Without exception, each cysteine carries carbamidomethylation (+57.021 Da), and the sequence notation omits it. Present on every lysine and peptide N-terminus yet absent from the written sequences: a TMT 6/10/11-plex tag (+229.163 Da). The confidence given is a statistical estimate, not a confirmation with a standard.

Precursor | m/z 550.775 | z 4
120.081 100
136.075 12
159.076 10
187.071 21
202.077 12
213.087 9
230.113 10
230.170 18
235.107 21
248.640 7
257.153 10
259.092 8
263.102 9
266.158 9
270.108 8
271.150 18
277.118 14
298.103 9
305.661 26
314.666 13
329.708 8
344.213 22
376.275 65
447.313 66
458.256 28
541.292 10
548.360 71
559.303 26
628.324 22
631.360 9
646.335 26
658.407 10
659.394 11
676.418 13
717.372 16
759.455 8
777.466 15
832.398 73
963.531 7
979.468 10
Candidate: NNTSADFEEGETQTAK
Confidence in the match: 99%
Modifications: only the fixed ones
Share of listed intensity explained: 83%
Stretches of unproven order: G10-E11
Annotation: 376.275 -> y1, 447.313 -> y2, 548.360 -> y3, 676.418 -> y4, 777.466 -> y5, 963.531 -> y7, 344.213 -> b1, 458.256 -> b2, 559.303 -> b3, 646.335 -> b4, 717.372 -> b5, 832.398 -> b6, 979.468 -> b7, 658.407 -> y4-18, 659.394 -> y4-17, 329.708 -> y4-18^2, 759.455 -> y5-18, 541.292 -> b3-18, 628.324 -> b4-18, 159.076 -> internal-SA, 187.071 -> internal-AD, 230.113 -> internal-TQ, 235.107 -> internal-DF-28, 259.092 -> internal-EE, 263.102 -> internal-DF, 277.118 -> internal-FE, 120.081 -> imm F, 230.170 -> whole tag

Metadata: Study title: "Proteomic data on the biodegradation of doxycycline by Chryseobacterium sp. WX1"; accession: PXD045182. Organism: Chryseobacterium sp. P567. The peptides result from digestion with trypsin. Spectra were acquired by HCD fragmentation; the instrument was Orbitrap Exploris 480.